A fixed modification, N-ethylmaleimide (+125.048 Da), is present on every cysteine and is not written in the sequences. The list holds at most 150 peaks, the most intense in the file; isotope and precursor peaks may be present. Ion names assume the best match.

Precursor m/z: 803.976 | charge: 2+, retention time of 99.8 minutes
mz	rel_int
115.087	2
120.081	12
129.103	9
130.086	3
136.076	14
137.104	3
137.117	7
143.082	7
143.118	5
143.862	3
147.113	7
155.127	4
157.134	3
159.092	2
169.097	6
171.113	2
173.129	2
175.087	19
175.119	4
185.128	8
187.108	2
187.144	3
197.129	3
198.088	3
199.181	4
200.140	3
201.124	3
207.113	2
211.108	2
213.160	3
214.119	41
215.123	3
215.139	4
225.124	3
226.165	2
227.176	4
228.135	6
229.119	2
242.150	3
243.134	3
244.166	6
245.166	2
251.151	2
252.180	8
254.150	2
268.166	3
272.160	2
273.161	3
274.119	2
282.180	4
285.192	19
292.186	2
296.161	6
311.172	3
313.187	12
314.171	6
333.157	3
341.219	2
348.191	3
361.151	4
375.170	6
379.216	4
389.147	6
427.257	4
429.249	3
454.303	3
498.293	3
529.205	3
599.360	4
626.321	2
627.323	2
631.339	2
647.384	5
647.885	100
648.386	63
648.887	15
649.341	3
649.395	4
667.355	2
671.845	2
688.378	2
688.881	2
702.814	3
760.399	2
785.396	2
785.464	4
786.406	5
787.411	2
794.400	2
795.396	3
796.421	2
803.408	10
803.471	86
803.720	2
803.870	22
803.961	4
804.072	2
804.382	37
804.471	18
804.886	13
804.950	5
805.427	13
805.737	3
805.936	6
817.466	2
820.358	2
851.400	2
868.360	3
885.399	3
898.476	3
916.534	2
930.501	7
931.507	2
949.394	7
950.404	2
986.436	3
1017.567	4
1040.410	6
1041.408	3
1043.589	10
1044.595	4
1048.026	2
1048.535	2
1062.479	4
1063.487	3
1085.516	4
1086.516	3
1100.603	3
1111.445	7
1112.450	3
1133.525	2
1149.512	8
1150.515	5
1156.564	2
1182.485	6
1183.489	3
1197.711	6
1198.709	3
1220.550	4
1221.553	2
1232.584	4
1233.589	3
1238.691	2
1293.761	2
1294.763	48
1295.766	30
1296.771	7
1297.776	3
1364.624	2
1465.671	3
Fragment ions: 155.13 -> y1; 252.18 -> y2; 817.47 -> y7; 916.53 -> y8; 1197.71 -> y11; 599.36 -> y11^2; 1294.76 -> y12; 647.89 -> y12^2; 143.08 -> b2; 214.12 -> b3; 313.19 -> b4; 137.12 -> y1-H2O; 115.09 -> a2; 285.19 -> a4; 242.15 -> int(AAV); 268.17 -> int(AVP); 282.18 -> int(PAL); 215.12 -> b3 13C; 648.39 -> y12^2 13C; 648.89 -> y12^2 13C2; 649.40 -> y12^2 13C3; 1198.71 -> y11 13C; 1295.77 -> y12 13C; 1296.77 -> y12 13C2; 1297.78 -> y12 13C3
Suggested sequence: AAAVPPALVVLSHEPK[+8.0142]
Reliability: tentative, 60%
Runners-up: something unlisted, tentative, 40%
Neutral mass: 1605.937 Da

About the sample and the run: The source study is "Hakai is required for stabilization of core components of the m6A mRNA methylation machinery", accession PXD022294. Sample origin: Drosophila melanogaster. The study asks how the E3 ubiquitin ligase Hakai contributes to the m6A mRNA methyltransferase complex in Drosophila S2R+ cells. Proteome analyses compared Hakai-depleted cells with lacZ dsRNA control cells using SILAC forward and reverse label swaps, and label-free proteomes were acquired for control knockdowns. Enzyme: trypsin. Instrument: Q Exactive Plus, HCD.